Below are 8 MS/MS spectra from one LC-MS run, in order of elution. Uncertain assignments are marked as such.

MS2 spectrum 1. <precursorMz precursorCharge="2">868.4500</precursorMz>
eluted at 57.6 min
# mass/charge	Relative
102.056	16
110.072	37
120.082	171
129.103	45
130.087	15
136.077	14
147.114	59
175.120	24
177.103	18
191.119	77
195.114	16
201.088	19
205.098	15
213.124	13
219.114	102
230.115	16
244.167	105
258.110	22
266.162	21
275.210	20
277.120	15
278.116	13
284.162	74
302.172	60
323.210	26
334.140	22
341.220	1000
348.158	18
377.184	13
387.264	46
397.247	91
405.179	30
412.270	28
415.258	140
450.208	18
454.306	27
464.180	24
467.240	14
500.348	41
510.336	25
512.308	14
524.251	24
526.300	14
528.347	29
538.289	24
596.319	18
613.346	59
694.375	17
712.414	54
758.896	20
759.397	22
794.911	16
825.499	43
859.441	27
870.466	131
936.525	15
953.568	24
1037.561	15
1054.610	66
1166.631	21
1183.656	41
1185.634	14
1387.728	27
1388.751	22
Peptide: FAEGFETQIVSNHKK as its M+1 isotope
Match probability: 99%
Monoisotopic mass: 1733.8737 Da
Protein's organism: Candida albicans
Labelled peaks: 102.056 (E immonium), 110.072 (H immonium), 120.082 (F immonium), 129.103 (y1-H2O), 130.087 (y1-NH3), 147.114 (y1), 191.119 (a2), 219.114 (b2), 258.110 (int AEG), 275.210 (y2), 334.140 (int EGF), 341.220 (int QIV), 348.158 (b3), 377.184 (a4), 405.179 (b4), 412.270 (y3), 467.240 (int SNHK), 596.319 (y5-NH3), 613.346 (y5), 694.375 (y12^2), 712.414 (y6), 758.896 (y13^2), 759.397 (y13^2 iso1), 825.499 (y7), 859.441 (precursor-NH3^2), 936.525 (y8-NH3), 953.568 (y8), 1054.610 (y9), 1166.631 (y10-NH3), 1183.656 (y10)

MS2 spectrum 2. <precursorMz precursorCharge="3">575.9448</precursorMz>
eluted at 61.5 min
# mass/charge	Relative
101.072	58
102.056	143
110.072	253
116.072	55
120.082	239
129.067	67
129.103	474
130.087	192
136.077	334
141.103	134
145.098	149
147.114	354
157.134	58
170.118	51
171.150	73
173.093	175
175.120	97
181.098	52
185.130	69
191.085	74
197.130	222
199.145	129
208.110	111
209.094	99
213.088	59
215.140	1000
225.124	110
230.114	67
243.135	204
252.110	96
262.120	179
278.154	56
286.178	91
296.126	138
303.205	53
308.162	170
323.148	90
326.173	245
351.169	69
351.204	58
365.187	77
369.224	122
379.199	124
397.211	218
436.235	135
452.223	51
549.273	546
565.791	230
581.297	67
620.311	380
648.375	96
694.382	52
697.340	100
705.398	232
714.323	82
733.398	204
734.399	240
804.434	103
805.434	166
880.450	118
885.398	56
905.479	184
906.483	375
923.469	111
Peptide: HNALYDNSLDC(cam)FKK as its M+1 isotope
Match probability: 80%
Other candidates: none of these 20%
Labelled peaks: 110.072 (H immonium), 120.082 (F immonium), 129.103 (y1-H2O), 130.087 (y1-NH3), 136.077 (Y immonium), 147.114 (y1), 252.110 (b2), 323.148 (b3), 436.235 (b4), 697.340 (y5), 714.323 (b6)

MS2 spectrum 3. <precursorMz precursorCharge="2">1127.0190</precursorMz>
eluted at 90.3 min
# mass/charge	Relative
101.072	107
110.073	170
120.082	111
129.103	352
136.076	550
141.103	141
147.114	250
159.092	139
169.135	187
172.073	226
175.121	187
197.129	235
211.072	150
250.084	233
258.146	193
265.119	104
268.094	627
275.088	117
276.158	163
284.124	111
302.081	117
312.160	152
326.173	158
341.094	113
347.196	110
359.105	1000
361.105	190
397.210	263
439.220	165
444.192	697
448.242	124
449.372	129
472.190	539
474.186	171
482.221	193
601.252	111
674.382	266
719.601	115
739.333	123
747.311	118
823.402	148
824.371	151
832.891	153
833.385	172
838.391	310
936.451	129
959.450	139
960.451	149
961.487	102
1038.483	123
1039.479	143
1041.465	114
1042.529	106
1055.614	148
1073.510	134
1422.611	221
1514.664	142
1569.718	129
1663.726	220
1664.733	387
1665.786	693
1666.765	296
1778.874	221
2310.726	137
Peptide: GNYPVEAVSMMHNTC(cam)LTAEK as its M+1 isotope
Match probability: 90%
Monoisotopic mass: 2251.0072 Da
Protein's organism: Candida albicans
Labelled peaks: 110.073 (H immonium), 129.103 (y1-H2O), 136.076 (Y immonium), 147.114 (y1), 172.073 (b2), 258.146 (y2-H2O), 276.158 (y2), 347.196 (y3), 448.242 (y4), 936.451 (y8), 959.450 (y17^2), 1073.510 (y9), 1422.611 (y12), 1514.664 (b14-NH3)

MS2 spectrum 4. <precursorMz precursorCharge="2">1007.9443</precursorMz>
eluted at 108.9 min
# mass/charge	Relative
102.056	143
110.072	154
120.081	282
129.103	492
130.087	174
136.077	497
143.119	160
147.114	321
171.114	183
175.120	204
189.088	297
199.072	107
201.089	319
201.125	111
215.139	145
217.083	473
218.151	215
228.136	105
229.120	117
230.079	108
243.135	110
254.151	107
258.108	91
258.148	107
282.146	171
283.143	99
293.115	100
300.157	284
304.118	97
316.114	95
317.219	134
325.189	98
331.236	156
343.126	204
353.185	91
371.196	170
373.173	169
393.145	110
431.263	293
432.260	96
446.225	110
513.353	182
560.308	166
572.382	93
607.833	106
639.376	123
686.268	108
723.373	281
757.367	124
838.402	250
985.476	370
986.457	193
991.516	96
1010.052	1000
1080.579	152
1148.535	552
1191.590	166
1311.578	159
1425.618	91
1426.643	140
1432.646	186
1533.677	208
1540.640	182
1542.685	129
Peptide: SESGLDNYYFDYENGLK as its M+1 isotope
Match probability: 85%
Other candidates: SESGLDN(deam)YYFDYENGLK 10%
Monoisotopic mass: 2012.8640 Da
Protein's organism: Candida albicans
Labelled peaks (top candidate): 102.056 (E immonium), 120.081 (F immonium), 129.103 (y1-H2O), 130.087 (y1-NH3), 136.077 (Y immonium), 143.119 (int GL-CO), 147.114 (y1), 171.114 (int GL), 189.088 (a2), 199.072 (b2-H2O), 201.125 (int LD-CO), 217.083 (b2), 229.120 (int LD), 230.079 (int DN), 258.148 (int SGL), 293.115 (int YE), 304.118 (b3), 317.219 (y3), 343.126 (b4-H2O), 373.173 (int SGLD), 393.145 (int DNY), 431.263 (y4), 560.308 (y5), 686.268 (b7-NH3), 723.373 (y6), 838.402 (y7), 985.476 (y8), 1148.535 (y9), 1311.578 (y10), 1425.618 (y11), 1540.640 (y12)

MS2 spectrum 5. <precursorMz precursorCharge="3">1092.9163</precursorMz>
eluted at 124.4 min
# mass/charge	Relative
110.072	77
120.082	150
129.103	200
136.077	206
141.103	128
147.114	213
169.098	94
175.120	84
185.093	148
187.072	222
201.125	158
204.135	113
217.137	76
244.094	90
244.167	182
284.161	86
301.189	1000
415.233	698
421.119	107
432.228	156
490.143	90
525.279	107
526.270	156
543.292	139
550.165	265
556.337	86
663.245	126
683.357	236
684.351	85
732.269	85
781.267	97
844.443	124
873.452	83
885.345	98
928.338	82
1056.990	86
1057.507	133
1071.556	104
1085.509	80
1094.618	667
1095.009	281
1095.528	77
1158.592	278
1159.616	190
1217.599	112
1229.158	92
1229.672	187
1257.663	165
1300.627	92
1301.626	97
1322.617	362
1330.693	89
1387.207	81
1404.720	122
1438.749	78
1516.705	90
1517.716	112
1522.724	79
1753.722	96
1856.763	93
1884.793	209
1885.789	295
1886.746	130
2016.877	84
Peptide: VTTTTTDVTGLSLIAAHSHISGLGLDDNLQPK as its M+1 isotope
Match probability: 60%
Other candidates: none of these 40%
Labelled peaks: 110.072 (H immonium), 129.103 (y1-H2O), 147.114 (y1), 201.125 (b2), 244.167 (y2), 284.161 (b3-H2O), 1158.592 (b24-H2O^2), 1229.158 (y24^2), 1387.207 (b28-H2O^2)

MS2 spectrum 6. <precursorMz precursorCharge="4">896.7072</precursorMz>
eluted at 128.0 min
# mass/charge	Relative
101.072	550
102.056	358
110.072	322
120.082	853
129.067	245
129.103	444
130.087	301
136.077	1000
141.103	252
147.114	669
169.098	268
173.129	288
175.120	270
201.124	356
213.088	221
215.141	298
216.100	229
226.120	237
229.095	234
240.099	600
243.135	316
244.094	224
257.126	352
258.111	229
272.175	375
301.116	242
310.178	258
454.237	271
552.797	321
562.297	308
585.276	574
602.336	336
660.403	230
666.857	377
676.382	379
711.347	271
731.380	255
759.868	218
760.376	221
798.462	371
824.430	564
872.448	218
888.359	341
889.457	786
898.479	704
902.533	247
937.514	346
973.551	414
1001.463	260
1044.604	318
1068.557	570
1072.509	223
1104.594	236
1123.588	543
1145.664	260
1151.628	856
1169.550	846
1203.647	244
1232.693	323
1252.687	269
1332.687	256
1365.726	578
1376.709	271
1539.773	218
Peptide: ASHSTINLLQQQEQIANNELNNPQAQLEFYK
Match probability: 60%
Other candidates: none of these 40%
Labelled peaks: 101.072 (Q immonium), 102.056 (E immonium), 110.072 (H immonium), 120.082 (F immonium), 129.103 (y1-H2O), 130.087 (y1-NH3), 136.077 (Y immonium), 147.114 (y1), 310.178 (y2), 562.297 (y9^2), 711.347 (b7), 824.430 (b8), 898.479 (y7), 937.514 (b9), 1123.588 (y9)

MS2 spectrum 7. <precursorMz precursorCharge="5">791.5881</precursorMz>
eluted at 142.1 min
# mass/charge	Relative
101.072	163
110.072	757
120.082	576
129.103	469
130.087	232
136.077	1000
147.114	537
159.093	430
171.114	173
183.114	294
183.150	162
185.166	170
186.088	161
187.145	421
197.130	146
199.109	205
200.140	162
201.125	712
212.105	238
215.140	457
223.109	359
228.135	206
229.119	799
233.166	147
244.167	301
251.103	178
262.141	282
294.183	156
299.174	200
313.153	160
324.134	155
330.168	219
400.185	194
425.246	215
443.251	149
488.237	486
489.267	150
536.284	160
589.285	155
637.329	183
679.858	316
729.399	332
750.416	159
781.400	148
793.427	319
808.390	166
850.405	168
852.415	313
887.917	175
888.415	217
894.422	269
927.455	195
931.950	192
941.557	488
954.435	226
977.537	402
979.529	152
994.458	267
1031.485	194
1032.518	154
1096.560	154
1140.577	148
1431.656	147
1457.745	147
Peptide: LDITIVADHLPGDIDHTYTSPFAGANWHSFATPEDK as its M+2 isotope
Match probability: 85%
Other candidates: none of these 15%
Monoisotopic mass: 3950.8751 Da
Protein's organism: Candida albicans
Labelled peaks: 110.072 (H immonium), 120.082 (F immonium), 129.103 (y1-H2O), 130.087 (y1-NH3), 136.077 (Y immonium), 147.114 (y1), 159.093 (W immonium), 171.114 (int VA), 186.088 (int AN), 187.145 (int IT-CO), 197.130 (int IT-H2O), 199.109 (int TP), 201.125 (a2), 215.140 (int IT), 229.119 (b2), 262.141 (y2), 324.134 (int ADH), 330.168 (int DIT), 425.246 (b4-H2O), 443.251 (b4), 488.237 (y4), 589.285 (y5), 887.917 (y16^2), 888.415 (y16^2 iso1), 894.422 (y8), 954.435 (y26^3), 1031.485 (y9)

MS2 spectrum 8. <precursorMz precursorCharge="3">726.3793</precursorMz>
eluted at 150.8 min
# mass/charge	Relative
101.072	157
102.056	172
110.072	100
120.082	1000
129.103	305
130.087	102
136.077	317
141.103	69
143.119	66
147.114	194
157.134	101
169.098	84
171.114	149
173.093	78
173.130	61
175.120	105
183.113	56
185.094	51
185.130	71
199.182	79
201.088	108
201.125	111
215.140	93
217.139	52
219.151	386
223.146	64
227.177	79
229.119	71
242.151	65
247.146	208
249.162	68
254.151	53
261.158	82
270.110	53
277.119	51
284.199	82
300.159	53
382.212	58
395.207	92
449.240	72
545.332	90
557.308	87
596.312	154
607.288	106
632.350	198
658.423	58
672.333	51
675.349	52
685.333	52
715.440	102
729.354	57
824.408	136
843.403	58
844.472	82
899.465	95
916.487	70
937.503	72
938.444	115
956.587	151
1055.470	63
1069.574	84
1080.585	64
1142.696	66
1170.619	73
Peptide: RAESLN(deam)GNETFIEGLADLVK
Match probability: 90%
Monoisotopic mass: 2176.1012 Da
Protein's organism: Candida albicans
Labelled peaks: 102.056 (E immonium), 120.082 (F immonium), 129.103 (y1-H2O), 130.087 (y1-NH3), 147.114 (y1), 242.151 (int GLA), 300.159 (int IEG), 545.332 (y5), 557.308 (b5), 658.423 (y6), 672.333 (b6), 715.440 (y7), 729.354 (b7), 843.403 (b8), 844.472 (y8), 1055.470 (b10-H2O)

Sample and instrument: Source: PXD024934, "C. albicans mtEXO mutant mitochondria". Sample source (organism): Candida albicans. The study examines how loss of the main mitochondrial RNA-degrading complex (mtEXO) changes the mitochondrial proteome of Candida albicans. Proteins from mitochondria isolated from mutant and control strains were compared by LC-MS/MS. Proteins were cut into peptides with trypsin. The spectra come from LTQ Orbitrap Elite, and fragmentation was by HCD.